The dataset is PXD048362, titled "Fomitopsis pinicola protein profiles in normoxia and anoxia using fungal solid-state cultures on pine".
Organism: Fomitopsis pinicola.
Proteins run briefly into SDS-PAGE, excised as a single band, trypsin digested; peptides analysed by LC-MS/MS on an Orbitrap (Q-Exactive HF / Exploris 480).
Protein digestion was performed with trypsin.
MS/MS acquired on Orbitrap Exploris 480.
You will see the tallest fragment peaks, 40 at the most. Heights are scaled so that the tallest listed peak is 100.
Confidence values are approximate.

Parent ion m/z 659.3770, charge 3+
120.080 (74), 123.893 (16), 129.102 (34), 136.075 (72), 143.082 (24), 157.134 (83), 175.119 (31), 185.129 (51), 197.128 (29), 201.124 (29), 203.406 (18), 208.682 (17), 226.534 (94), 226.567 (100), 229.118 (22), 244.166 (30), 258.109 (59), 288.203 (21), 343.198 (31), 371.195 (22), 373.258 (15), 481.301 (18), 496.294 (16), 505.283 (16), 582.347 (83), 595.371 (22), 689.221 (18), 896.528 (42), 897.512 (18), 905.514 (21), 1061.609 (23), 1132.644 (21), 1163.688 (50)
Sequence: AADIVLTEPGLSTIVHAIR
How sure: 0.99
PTMs: none; Error: -0.5 ppm; Backbone bonds with an ion: 9 of 18; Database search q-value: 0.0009; Measured neutral mass: 1975.109 Da; Termini: one end was not made by the enzyme; Residues the ladder does not order: V5-E8, P9-L11, S12-I14, H16-A17
Matched peaks:
143.082	b2
175.119	y1
258.109	b3
288.203	y2
343.198	a4
371.195	b4
496.294	y4
582.347	y11^2
595.371	y5
896.528	y8
1163.688	y11